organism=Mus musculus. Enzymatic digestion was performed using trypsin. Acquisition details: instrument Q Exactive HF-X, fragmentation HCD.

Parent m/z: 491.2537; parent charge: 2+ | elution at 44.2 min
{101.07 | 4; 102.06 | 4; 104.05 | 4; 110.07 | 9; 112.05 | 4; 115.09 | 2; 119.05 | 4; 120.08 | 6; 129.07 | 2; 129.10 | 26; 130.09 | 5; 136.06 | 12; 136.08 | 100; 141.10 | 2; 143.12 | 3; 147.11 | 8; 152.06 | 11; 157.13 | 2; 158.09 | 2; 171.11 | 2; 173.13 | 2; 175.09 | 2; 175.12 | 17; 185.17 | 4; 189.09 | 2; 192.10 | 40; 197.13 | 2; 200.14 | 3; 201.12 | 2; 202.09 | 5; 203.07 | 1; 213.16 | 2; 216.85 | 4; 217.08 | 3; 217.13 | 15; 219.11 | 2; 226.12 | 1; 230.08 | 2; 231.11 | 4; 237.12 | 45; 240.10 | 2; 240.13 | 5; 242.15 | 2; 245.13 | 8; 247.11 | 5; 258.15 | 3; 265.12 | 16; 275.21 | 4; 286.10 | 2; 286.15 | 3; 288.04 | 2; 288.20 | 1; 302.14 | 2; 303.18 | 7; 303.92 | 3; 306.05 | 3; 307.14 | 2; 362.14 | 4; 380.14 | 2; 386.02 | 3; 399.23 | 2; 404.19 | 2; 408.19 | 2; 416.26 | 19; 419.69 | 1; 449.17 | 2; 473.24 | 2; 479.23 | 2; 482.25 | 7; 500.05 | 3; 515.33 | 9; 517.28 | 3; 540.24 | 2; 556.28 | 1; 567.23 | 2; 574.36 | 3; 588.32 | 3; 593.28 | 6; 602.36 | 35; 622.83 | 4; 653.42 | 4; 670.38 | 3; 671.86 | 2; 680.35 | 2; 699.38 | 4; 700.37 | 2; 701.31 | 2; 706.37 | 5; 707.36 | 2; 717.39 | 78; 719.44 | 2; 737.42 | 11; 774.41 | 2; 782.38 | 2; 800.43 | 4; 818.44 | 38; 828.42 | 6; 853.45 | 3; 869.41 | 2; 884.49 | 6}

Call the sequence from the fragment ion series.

Neutral mass 980.493 Da (precursor m/z 491.2537, 2+).

y ions read from the C-terminal end; the starting point is water plus a proton (19.018):
y1 175.12: +156.10 = R
y2 303.18: +128.06 = Q
y3 416.26: +113.08 = L/I
y4 515.33: +99.07 = V
y5 602.36: +87.03 = S
y6 717.39: +115.03 = possibly D
y7 818.44: +101.05 = T
End of the y ladder to MH+: 163.06 = Y

From a start of one proton (1.007), the b ions read from the N-terminal end:
b2 265.12: +264.11 = a gap, perhaps T + Y
b3 380.14: +115.02 = possibly D

These singly charged ions give only part of the sequence: YT[115.02 Da]SVLQR. L stands for leucine or isoleucine, which have the same mass.

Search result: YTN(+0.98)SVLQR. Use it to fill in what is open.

The gap of 115.02 is N(+0.98), calculated 115.027.
Peptide mass: 980.493 Da (calculated).

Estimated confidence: 99%
Peak labels:
101.07,Q immonium
136.08,Y immonium
158.09,y1-NH3
175.12,y1
185.17,int. VL-CO
189.09,int. TN(+0.98)-CO
203.07,int. N(+0.98)S
213.16,int. VL
217.08,int. TN(+0.98)
237.12,a2
242.15,int. LQ
247.11,b2-H2O
265.12,b2
286.15,y2-NH3
302.14,int. N(+0.98)SV
303.18,y2
362.14,b3-H2O
380.14,b3
399.23,y3-NH3
416.26,y3
449.17,b4-H2O
482.25,prec-H2O++
515.33,y4
602.36,y5
699.38,y6-H2O
700.37,y6-NH3
717.39,y6
800.43,y7-H2O
818.44,y7